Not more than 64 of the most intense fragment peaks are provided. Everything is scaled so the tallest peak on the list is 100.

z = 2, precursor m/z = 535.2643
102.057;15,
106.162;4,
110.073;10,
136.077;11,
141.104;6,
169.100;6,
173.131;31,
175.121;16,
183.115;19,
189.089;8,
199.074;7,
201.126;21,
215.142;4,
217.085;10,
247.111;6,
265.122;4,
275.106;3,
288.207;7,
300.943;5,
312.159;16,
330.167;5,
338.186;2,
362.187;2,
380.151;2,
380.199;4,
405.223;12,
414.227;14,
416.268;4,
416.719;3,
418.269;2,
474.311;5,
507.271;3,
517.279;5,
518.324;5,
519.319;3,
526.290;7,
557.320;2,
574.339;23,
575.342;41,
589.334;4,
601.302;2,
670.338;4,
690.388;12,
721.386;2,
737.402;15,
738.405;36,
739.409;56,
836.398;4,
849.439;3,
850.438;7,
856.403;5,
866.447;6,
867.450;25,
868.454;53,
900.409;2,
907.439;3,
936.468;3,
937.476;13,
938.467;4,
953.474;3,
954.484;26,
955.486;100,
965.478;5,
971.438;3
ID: VNGEYFNAR (confidence 0.90)
Mods: none | Formula: C47H68N14O15 | Precursor mass error: +14.2 ppm | Backbone bonds with an ion: 4 of 8 | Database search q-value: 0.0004 | Residues whose order the peaks leave open: V1-N2, G3-E4, F6-A8
Assignments: y1 (175.121); Imm-Y (136.077); y7 (856.403); y5 (670.338); y4 (507.271)

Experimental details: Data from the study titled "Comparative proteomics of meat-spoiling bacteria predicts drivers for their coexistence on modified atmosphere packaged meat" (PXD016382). Sample details: material: bacterial cells; medium: meat simulation medium; time: exponential growth phase. Enzyme: trypsin. Spectra from Q Exactive HF-X, fragmentation method HCD.